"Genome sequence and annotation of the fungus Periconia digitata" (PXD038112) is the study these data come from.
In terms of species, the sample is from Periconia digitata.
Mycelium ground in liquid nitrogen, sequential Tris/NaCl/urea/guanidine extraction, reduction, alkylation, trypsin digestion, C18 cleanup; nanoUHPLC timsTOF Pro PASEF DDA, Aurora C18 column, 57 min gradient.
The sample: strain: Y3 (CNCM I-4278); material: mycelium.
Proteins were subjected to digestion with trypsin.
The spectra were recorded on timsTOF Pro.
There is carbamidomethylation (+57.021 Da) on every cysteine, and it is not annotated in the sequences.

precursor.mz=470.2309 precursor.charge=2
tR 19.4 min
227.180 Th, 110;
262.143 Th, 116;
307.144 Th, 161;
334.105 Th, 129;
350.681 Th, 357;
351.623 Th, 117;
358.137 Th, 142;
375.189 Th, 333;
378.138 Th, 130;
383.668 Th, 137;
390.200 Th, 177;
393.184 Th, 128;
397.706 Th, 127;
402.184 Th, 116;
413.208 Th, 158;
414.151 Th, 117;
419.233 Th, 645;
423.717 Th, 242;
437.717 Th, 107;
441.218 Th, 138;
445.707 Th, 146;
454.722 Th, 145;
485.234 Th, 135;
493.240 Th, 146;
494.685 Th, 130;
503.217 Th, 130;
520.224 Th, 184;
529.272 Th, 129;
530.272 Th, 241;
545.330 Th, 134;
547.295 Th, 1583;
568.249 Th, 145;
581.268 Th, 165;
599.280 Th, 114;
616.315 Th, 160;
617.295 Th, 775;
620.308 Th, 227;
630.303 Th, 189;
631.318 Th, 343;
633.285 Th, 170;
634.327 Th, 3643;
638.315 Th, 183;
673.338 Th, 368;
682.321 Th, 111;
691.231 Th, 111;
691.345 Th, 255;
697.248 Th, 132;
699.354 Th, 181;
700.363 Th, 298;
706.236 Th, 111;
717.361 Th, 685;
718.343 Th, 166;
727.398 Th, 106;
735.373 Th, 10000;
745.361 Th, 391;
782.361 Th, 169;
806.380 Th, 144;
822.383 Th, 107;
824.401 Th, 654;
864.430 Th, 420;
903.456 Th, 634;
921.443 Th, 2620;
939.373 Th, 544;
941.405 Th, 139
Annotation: 735.373 y6+, 634.327 y5+, 547.295 y4+, 617.295 y5-NH3+, 717.361 y6-H2O+, 824.401 b7+, 419.233 y3+, 864.430 y7-H2O+, 530.272 y4-NH3+, 718.343 y6-NH3+, 616.315 y5-H2O+, 503.217 b5-H2O+
Potential peptides:
- GFTSQFRP 99%
Calculated mass: 938.4610 Da | Mass error: -14.6 ppm | Bonds covered: 5 of 7 | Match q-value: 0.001